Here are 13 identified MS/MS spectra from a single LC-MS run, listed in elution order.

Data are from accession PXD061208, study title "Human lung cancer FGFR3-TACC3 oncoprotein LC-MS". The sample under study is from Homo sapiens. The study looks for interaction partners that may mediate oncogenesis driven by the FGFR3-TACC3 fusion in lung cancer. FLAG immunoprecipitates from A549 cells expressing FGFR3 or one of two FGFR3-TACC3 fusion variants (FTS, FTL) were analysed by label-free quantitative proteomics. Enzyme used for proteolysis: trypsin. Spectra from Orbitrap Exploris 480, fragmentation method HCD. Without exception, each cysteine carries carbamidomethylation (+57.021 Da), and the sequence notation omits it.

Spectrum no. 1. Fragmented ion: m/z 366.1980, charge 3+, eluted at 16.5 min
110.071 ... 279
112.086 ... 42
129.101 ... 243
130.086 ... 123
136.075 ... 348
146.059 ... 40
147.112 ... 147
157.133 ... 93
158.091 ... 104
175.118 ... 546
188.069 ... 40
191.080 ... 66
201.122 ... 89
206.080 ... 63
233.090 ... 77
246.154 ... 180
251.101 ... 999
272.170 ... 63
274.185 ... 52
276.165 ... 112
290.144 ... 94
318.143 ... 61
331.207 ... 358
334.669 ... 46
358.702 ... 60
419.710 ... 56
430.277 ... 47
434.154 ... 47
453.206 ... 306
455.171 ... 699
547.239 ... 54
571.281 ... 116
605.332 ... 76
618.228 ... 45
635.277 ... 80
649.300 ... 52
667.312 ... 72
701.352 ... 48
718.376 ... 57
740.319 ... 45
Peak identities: 175.118 -> y(1) | 274.185 -> y(2) | 331.207 -> y(3) | 430.277 -> y(4) | 718.376 -> y(7) | 667.312 -> b(7) | 158.091 -> y(1)-NH3 | 701.352 -> y(7)-NH3 | 419.710 -> y(8)-NH3(2+) | 649.300 -> b(7)-H2O | 110.071 -> immonium H | 112.086 -> immonium R-NH3
Match: AGIHSSNVGVR
Chance of being right: 99%
Precursor mass error: -5.8 ppm
Intensity explained: 28%
Backbone bonds with an ion: 5 of 10
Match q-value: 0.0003
Species: Homo sapiens
Residues the ladder does not order: A1-H4, S5-N7

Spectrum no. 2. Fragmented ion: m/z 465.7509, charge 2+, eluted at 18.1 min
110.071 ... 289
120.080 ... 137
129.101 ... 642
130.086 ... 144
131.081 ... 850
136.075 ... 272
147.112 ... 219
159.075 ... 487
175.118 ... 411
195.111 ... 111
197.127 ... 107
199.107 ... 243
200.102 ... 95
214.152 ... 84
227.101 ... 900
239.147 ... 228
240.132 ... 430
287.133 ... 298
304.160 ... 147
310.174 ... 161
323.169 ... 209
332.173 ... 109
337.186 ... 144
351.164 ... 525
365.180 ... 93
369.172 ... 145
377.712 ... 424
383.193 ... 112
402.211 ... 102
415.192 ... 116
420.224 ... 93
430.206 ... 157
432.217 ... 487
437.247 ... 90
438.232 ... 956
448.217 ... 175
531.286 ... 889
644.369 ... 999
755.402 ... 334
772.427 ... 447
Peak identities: 175.118 -> y(1) | 304.160 -> y(2) | 432.217 -> y(3) | 531.286 -> y(4) | 644.369 -> y(5) | 772.427 -> y(6) | 159.075 -> b(2) | 287.133 -> b(3) | 415.192 -> y(3)-NH3 | 755.402 -> y(6)-NH3 | 377.712 -> y(6)-H2O(2+) | 383.193 -> b(4)-NH3 | 131.081 -> a(2) | 200.102 -> AQ internal
Match: SAQLVQER
Chance of being right: 99%
Precursor mass error: -6.2 ppm
Intensity explained: 47%
Backbone bonds with an ion: 6 of 7
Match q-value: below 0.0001
Species: Homo sapiens
Residues the ladder does not order: S1-A2

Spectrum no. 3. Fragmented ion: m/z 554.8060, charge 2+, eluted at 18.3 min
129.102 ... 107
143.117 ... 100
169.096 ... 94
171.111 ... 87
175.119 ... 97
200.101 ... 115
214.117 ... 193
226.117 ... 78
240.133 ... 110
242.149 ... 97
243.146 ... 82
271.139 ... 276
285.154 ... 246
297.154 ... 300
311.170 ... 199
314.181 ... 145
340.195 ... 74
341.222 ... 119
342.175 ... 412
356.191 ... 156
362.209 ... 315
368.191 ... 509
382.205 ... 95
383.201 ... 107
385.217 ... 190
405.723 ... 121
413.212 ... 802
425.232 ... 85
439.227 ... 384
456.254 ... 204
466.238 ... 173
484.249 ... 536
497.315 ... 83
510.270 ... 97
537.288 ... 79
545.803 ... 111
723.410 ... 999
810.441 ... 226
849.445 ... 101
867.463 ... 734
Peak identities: 497.315 -> y(4) | 723.410 -> y(6) | 362.209 -> y(6)(2+) | 810.441 -> y(7) | 405.723 -> y(7)(2+) | 867.463 -> y(8) | 242.149 -> b(3) | 129.102 -> y(1)-H2O | 849.445 -> y(8)-H2O | 425.232 -> y(8)-H2O(2+) | 368.191 -> b(5)-H2O | 545.803 -> precursor-H2O(2+) | 383.201 -> PER internal
Match: AGLGSPERPPK
Chance of being right: 99%
Precursor mass error: -5.6 ppm
Intensity explained: 40%
Backbone bonds with an ion: 4 of 10
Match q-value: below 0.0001
Species: Homo sapiens
Residues the ladder does not order: A1-L3, P6-E7, R8-K11

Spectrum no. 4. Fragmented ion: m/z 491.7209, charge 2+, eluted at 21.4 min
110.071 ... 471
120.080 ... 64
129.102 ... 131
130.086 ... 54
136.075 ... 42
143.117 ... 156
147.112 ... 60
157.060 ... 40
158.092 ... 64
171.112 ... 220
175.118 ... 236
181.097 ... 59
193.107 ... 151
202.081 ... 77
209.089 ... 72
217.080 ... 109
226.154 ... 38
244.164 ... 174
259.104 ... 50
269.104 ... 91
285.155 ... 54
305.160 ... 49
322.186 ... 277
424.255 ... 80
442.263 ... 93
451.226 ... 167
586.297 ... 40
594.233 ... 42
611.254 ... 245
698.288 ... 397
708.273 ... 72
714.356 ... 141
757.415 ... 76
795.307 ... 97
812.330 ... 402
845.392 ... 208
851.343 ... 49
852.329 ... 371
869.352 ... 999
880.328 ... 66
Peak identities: 175.118 -> y(1) | 322.186 -> y(2) | 451.226 -> y(3) | 611.254 -> y(4) | 698.288 -> y(5) | 812.330 -> y(6) | 869.352 -> y(7) | 171.112 -> b(2) | 285.155 -> b(3) | 158.092 -> y(1)-NH3 | 305.160 -> y(2)-NH3 | 594.233 -> y(4)-NH3 | 795.307 -> y(6)-NH3 | 851.343 -> y(7)-H2O | 852.329 -> y(7)-NH3 | 143.117 -> a(2) | 202.081 -> NS internal | 259.104 -> GNS internal | 120.080 -> immonium F
Match: LGNSCEFR
Chance of being right: 99%
Precursor mass error: -6.7 ppm
Intensity explained: 64%
Backbone bonds with an ion: 7 of 7
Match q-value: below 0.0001
Species: Homo sapiens
Residues the ladder does not order: none

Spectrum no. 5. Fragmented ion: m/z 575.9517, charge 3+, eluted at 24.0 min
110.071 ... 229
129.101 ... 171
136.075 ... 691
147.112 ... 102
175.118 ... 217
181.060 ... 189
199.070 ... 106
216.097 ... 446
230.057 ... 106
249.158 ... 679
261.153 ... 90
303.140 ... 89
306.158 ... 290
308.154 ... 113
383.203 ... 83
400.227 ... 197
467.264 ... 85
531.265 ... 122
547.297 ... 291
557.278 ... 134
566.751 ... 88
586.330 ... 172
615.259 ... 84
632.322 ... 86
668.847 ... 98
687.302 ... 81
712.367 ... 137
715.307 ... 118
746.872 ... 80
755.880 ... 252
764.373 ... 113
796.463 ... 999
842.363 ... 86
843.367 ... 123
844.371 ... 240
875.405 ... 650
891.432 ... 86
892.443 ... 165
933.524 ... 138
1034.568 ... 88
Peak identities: 175.118 -> y(1) | 400.227 -> y(4) | 586.330 -> y(6) | 796.463 -> y(8) | 933.524 -> y(9) | 467.264 -> y(9)(2+) | 1034.568 -> y(10) | 668.847 -> y(14)(2+) | 712.367 -> y(15)(2+) | 755.880 -> y(16)(2+) | 216.097 -> b(2) | 383.203 -> y(4)-NH3 | 746.872 -> y(16)-H2O(2+) | 199.070 -> b(2)-NH3 | 110.071 -> immonium H
Match: SQSSGSSATHPISVPGAR
Chance of being right: 99%
Precursor mass error: -6.3 ppm
Intensity explained: 40%
Backbone bonds with an ion: 9 of 17
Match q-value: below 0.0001
Species: Homo sapiens
Residues the ladder does not order: S1-Q2, G5-A8, P11-I12, S13-V14, P15-A17

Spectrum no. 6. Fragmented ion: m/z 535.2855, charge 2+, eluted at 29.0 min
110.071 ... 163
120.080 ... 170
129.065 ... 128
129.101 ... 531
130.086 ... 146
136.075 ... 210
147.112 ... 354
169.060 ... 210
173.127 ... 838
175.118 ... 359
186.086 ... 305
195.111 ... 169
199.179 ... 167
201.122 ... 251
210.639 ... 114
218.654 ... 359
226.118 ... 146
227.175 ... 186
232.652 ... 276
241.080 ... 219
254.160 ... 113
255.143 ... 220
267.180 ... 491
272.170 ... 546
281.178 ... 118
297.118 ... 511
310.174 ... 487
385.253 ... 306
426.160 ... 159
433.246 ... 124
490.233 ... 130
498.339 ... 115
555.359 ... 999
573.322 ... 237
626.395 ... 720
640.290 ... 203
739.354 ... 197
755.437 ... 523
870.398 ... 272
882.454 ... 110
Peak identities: 175.118 -> y(1) | 272.170 -> y(2) | 385.253 -> y(3) | 498.339 -> y(4) | 555.359 -> y(5) | 626.395 -> y(6) | 755.437 -> y(7) | 254.160 -> y(2)-H2O | 255.143 -> y(2)-NH3 | 433.246 -> y(8)-H2O(2+) | 169.060 -> b(2)-H2O | 297.118 -> b(3)-H2O | 426.160 -> b(4)-H2O | 129.065 -> AG internal | 186.086 -> GQ internal | 199.179 -> LL-CO internal | 227.175 -> LL internal
Match: EGQEAGLLPR
Chance of being right: 90%
Precursor mass error: +0.1 ppm
Intensity explained: 48%
Backbone bonds with an ion: 7 of 9
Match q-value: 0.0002
Species: Homo sapiens
Residues the ladder does not order: E1-Q3

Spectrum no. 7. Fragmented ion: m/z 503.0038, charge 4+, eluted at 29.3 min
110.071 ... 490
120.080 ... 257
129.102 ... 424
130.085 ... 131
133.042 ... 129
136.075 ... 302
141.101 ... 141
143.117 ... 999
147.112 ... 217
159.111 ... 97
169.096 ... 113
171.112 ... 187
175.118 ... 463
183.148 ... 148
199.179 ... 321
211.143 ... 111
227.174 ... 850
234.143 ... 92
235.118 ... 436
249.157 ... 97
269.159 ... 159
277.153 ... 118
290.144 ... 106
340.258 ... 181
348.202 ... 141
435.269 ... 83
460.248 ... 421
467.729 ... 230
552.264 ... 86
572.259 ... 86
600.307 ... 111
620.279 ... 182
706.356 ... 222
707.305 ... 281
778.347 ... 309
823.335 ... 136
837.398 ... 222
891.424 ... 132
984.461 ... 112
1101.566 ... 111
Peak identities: 175.118 -> y(1) | 290.144 -> y(2) | 460.248 -> y(4) | 620.279 -> y(5) | 707.305 -> y(6) | 778.347 -> y(7) | 891.424 -> y(8) | 1101.566 -> y(10) | 171.112 -> b(2) | 143.117 -> a(2) | 110.071 -> immonium H | 133.042 -> immonium C(cam)
Match: GLQCHPSKPLLASCGLDR
Chance of being right: 99%
Precursor mass error: -6.0 ppm
Intensity explained: 40%
Backbone bonds with an ion: 9 of 17
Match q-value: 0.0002
Species: Homo sapiens
Residues the ladder does not order: G1-L2, Q3-K8, P9-L10, G15-L16

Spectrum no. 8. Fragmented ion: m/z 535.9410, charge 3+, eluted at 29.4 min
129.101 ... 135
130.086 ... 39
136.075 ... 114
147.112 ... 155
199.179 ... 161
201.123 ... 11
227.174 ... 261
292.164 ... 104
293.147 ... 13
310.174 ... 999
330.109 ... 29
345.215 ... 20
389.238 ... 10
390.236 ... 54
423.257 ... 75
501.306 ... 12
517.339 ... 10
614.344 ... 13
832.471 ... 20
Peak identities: 147.112 -> y(1) | 389.238 -> y(3) | 517.339 -> y(4) | 832.471 -> y(7) | 129.101 -> y(1)-H2O | 130.086 -> y(1)-NH3 | 330.109 -> b(3)-NH3
Match: QAM(ox)LENASDIKLEK
Chance of being right: 90%
Precursor mass error: -4.2 ppm
Intensity explained: 18%
Backbone bonds with an ion: 4 of 13
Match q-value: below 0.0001
Species: Homo sapiens
Residues the ladder does not order: Q1-A7, S8-I10, L12-E13

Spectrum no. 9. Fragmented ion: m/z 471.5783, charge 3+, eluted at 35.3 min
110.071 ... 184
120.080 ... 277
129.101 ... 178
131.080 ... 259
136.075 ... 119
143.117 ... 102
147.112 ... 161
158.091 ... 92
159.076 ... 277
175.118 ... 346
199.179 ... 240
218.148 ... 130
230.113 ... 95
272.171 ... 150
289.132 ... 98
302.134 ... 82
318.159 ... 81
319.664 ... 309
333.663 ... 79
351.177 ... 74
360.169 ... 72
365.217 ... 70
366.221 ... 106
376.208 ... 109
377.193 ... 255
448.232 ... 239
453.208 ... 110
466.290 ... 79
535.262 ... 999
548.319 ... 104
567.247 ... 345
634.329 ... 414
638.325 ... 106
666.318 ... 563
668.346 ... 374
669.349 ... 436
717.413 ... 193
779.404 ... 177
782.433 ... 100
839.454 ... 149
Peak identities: 175.118 -> y(1) | 377.193 -> y(3) | 448.232 -> y(4) | 535.262 -> y(5) | 634.329 -> y(6) | 453.208 -> b(4) | 567.247 -> b(5) | 666.318 -> b(6) | 333.663 -> b(6)(2+) | 779.404 -> b(7) | 158.091 -> y(1)-NH3 | 289.132 -> y(2)-NH3 | 360.169 -> y(3)-NH3 | 638.325 -> a(6) | 131.080 -> SA-CO internal | 159.076 -> SA internal | 230.113 -> SAA internal | 351.177 -> VHN internal | 110.071 -> immonium H
Match: TDVHNVLVSAAMR
Chance of being right: 99%
Precursor mass error: -7.9 ppm
Intensity explained: 57%
Backbone bonds with an ion: 8 of 12
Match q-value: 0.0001
Residues the ladder does not order: T1-H4, A11-M12

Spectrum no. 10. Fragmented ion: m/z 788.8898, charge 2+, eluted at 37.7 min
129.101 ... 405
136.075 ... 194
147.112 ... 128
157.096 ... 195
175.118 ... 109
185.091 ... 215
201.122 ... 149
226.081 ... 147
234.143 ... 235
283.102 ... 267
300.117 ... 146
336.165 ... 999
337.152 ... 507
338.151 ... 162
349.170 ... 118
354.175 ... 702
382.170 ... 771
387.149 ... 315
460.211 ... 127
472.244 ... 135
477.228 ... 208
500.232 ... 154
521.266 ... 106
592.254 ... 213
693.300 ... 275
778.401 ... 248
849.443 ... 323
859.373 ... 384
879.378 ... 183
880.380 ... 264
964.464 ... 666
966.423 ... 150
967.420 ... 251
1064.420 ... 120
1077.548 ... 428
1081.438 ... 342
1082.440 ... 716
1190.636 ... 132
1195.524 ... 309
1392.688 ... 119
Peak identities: 175.118 -> y(1) | 521.266 -> y(5) | 778.401 -> y(8) | 849.443 -> y(9) | 964.464 -> y(10) | 1077.548 -> y(11) | 1190.636 -> y(12) | 1392.688 -> y(14) | 185.091 -> b(2) | 387.149 -> b(4) | 500.232 -> b(5) | 157.096 -> a(2) | 300.117 -> PSD internal
Match: SPSDLLDASAVSATSR
Chance of being right: 98%
Precursor mass error: -5.7 ppm
Intensity explained: 27%
Backbone bonds with an ion: 8 of 15
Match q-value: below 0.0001
Species: Homo sapiens
Residues the ladder does not order: S1-P2, S3-D4, S9-V11, S12-S15

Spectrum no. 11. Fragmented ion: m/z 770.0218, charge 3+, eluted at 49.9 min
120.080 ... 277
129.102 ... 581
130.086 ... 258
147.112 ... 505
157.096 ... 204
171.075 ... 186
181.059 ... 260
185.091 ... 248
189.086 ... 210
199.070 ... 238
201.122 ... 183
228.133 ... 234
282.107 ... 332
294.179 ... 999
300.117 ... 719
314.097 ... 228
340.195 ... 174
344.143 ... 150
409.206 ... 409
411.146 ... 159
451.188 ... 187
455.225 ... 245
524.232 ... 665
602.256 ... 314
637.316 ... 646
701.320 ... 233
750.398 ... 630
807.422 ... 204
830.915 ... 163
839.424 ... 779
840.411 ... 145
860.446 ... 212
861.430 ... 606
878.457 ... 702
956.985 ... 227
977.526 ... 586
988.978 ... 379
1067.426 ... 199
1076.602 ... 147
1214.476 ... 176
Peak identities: 147.112 -> y(1) | 294.179 -> y(2) | 409.206 -> y(3) | 524.232 -> y(4) | 637.316 -> y(5) | 750.398 -> y(6) | 878.457 -> y(7) | 977.526 -> y(8) | 1076.602 -> y(9) | 839.424 -> y(14)(2+) | 988.978 -> y(17)(2+) | 129.102 -> y(1)-H2O | 130.086 -> y(1)-NH3 | 860.446 -> y(7)-H2O | 861.430 -> y(7)-NH3 | 807.422 -> y(14)-CH4SO(2+) | 830.915 -> y(14)-NH3(2+) | 956.985 -> y(17)-CH4SO(2+) | 199.070 -> b(2)-H2O | 314.097 -> b(3)-H2O | 411.146 -> b(4)-H2O | 1067.426 -> b(10)-H2O | 189.086 -> a(2) | 157.096 -> PS-CO internal | 185.091 -> PS internal | 228.133 -> VQ internal | 282.107 -> SDP-H2O internal | 300.117 -> SDP internal | 340.195 -> PNK internal | 344.143 -> IDD internal | 455.225 -> DPNK internal | 602.256 -> PNKDM(ox) internal | 701.320 -> PNKDM(ox)V internal | 120.080 -> immonium F
Match: ESDPSDPNKDM(ox)VVQLIDDFK
Chance of being right: 99%
Precursor mass error: -6.1 ppm
Intensity explained: 92%
Backbone bonds with an ion: 11 of 19
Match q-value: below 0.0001
Species: Homo sapiens
Residues the ladder does not order: E1-D3, P4-D6, P7-M11

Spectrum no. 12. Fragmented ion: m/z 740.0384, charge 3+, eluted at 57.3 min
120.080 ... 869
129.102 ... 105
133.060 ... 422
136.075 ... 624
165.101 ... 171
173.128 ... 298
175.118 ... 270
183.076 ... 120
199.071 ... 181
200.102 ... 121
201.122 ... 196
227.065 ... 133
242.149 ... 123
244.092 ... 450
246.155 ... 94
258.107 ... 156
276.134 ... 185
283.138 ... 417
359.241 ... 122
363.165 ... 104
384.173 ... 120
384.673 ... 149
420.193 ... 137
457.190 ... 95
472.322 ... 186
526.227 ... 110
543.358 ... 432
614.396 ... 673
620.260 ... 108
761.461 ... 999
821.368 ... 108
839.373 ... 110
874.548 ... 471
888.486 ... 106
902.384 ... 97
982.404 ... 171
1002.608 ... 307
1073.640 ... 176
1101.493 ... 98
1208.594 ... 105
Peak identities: 175.118 -> y(1) | 246.155 -> y(2) | 359.241 -> y(3) | 472.322 -> y(4) | 543.358 -> y(5) | 614.396 -> y(6) | 761.461 -> y(7) | 874.548 -> y(8) | 1002.608 -> y(9) | 1073.640 -> y(10) | 244.092 -> b(2) | 526.227 -> b(5) | 982.404 -> b(9) | 227.065 -> b(2)-NH3 | 200.102 -> AQ internal | 242.149 -> QL internal | 283.138 -> PAN internal | 363.165 -> YAQ internal | 457.190 -> PTEE internal | 120.080 -> immonium F | 136.075 -> immonium Y
Match: DQPANPTEEYAQLFAALIAR
Chance of being right: 99%
Precursor mass error: -6.0 ppm
Intensity explained: 70%
Backbone bonds with an ion: 13 of 19
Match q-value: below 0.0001
Species: Homo sapiens
Residues the ladder does not order: D1-Q2, P3-N5, P6-E9

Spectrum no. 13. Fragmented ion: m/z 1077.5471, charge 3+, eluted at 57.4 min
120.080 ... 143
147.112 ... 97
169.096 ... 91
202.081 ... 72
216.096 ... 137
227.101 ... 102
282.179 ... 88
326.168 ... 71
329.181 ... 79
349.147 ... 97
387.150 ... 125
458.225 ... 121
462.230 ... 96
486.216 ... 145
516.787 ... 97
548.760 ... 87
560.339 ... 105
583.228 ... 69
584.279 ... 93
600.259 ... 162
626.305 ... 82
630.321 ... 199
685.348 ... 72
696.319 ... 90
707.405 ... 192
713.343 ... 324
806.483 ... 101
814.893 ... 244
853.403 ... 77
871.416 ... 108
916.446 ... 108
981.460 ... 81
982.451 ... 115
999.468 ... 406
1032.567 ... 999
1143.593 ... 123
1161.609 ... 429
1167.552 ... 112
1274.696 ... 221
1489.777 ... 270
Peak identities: 147.112 -> y(1) | 560.339 -> y(5) | 707.405 -> y(6) | 1032.567 -> y(9) | 516.787 -> y(9)(2+) | 1161.609 -> y(10) | 1274.696 -> y(11) | 1489.777 -> y(13) | 387.150 -> b(4) | 486.216 -> b(5) | 600.259 -> b(6) | 713.343 -> b(7) | 871.416 -> b(9) | 999.468 -> b(10) | 1167.552 -> b(12) | 1143.593 -> y(10)-H2O | 583.228 -> b(6)-NH3 | 696.319 -> b(7)-NH3 | 853.403 -> b(9)-H2O | 981.460 -> b(10)-H2O | 982.451 -> b(10)-NH3 | 458.225 -> a(5) | 685.348 -> a(7) | 169.096 -> PA internal | 202.081 -> SN internal | 216.096 -> SQ internal | 227.101 -> EP internal | 282.179 -> PAL internal | 326.168 -> PEV internal | 329.181 -> ISQ internal | 349.147 -> SNF internal | 462.230 -> LSNF internal | 630.321 -> PALSNF internal | 120.080 -> immonium F
Match: SPSDVNISAQPALSNFISQLEPEVFNSLVK
Chance of being right: 99%
Precursor mass error: -9.7 ppm
Intensity explained: 89%
Backbone bonds with an ion: 14 of 29
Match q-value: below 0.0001
Species: Homo sapiens
Residues the ladder does not order: S1-D4, S8-A9, P11-A12, L13-I17, S18-Q19, P22-V24, N26-V29